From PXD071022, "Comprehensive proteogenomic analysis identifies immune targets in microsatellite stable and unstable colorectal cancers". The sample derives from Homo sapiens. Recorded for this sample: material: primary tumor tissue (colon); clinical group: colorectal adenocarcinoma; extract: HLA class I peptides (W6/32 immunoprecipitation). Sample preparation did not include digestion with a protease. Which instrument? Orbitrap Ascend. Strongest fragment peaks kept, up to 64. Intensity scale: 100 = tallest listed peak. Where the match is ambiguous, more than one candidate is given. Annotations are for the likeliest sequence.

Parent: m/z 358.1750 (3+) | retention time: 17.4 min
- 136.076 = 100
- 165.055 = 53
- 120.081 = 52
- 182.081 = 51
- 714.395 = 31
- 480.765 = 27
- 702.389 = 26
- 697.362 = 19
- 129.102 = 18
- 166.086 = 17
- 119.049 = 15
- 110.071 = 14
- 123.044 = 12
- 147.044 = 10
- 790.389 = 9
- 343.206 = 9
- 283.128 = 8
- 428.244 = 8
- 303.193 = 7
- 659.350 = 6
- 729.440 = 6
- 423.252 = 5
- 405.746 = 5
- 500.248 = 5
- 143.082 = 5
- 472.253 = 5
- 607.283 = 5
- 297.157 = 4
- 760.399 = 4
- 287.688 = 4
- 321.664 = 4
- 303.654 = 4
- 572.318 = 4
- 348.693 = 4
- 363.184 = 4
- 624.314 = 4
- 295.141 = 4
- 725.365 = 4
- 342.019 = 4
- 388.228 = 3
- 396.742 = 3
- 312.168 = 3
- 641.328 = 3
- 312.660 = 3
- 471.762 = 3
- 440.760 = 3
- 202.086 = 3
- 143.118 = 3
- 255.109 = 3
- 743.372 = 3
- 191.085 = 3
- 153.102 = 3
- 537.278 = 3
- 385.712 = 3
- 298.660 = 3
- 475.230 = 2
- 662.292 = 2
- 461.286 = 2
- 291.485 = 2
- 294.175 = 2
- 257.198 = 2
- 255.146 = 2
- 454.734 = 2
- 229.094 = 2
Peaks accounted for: 129.102 -> b2++ | 136.076 -> Y immonium | 182.081 -> y1+ | 257.198 -> b2+ | 283.128 -> y2+ | 321.664 -> b6-NH3++ | 572.318 -> b5+ | 659.350 -> b6+ | 790.389 -> b7+
Rank 1: KKNNSSMTY
Estimated confidence: 99%
Modifications: none; Molecular formula: C44H73N13O16S; Monoisotopic mass: 1071.5019 Da; Explained intensity: 31%; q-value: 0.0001; Protein match: ETS homologous factor (EHF, Q9NZC4); Order not fixed by the main ion series: N3-S5